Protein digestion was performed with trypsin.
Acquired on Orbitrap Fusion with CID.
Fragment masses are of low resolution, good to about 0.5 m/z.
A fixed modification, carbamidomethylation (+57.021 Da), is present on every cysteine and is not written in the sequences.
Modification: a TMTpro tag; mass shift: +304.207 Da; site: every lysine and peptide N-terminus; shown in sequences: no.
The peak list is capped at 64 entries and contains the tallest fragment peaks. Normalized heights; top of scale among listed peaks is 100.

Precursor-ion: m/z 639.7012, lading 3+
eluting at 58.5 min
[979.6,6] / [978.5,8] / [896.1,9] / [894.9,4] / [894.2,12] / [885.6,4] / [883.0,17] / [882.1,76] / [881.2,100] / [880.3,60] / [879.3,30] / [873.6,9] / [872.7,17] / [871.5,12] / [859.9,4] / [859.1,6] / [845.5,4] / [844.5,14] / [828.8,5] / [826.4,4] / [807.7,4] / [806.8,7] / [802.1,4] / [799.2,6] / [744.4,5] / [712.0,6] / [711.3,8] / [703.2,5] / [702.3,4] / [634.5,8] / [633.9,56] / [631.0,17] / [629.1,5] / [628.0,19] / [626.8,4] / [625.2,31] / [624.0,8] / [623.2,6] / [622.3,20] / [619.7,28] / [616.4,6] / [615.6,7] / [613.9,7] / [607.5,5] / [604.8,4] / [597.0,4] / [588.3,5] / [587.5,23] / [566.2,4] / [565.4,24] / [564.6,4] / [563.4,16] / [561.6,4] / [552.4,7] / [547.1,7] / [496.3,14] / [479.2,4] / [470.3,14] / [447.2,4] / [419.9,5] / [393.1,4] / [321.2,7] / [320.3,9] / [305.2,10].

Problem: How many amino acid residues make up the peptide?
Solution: A total of 11 residues.

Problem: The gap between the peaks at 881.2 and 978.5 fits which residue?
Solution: The gap amounts to 97.3; the matching residue is proline (P) at residue mass 97.1.

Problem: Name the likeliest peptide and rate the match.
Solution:
- TKTPHTFPHSR (prob. 0.95)

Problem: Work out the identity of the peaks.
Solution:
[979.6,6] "none" / [978.5,8] "y8" / [896.1,9] "none" / [894.9,4] "none" / [894.2,12] "none" / [885.6,4] "none" / [883.0,17] "none" / [882.1,76] "none" / [881.2,100] "y7" / [880.3,60] "none" / [879.3,30] "none" / [873.6,9] "none" / [872.7,17] "none" / [871.5,12] "none" / [859.9,4] "none" / [859.1,6] "none" / [845.5,4] "none" / [844.5,14] "none" / [828.8,5] "none" / [826.4,4] "none" / [807.7,4] "none" / [806.8,7] "none" / [802.1,4] "none" / [799.2,6] "none" / [744.4,5] "y6" / [712.0,6] "none" / [711.3,8] "b7²⁺" / [703.2,5] "none" / [702.3,4] "none" / [634.5,8] "none" / [633.9,56] "precursor-H2O³⁺" / [631.0,17] "none" / [629.1,5] "none" / [628.0,19] "none" / [626.8,4] "none" / [625.2,31] "none" / [624.0,8] "none" / [623.2,6] "none" / [622.3,20] "none" / [619.7,28] "none" / [616.4,6] "none" / [615.6,7] "none" / [613.9,7] "none" / [607.5,5] "none" / [604.8,4] "none" / [597.0,4] "none" / [588.3,5] "none" / [587.5,23] "b5²⁺" / [566.2,4] "none" / [565.4,24] "none" / [564.6,4] "none" / [563.4,16] "none" / [561.6,4] "none" / [552.4,7] "none" / [547.1,7] "none" / [496.3,14] "y4" / [479.2,4] "none" / [470.3,14] "b3²⁺" / [447.2,4] "none" / [419.9,5] "none" / [393.1,4] "none" / [321.2,7] "none" / [320.3,9] "none" / [305.2,10] "none".

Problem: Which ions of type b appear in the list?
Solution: b3, b5 and b7.

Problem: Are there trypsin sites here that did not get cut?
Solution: Yes, 1: after K2.

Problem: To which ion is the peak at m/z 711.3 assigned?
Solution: m/z 711.3 is labelled b7²⁺, which refers to the first 7 residues (TKTPHTF), charge 2+.

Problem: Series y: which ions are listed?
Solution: y4, y6, y7 and y8.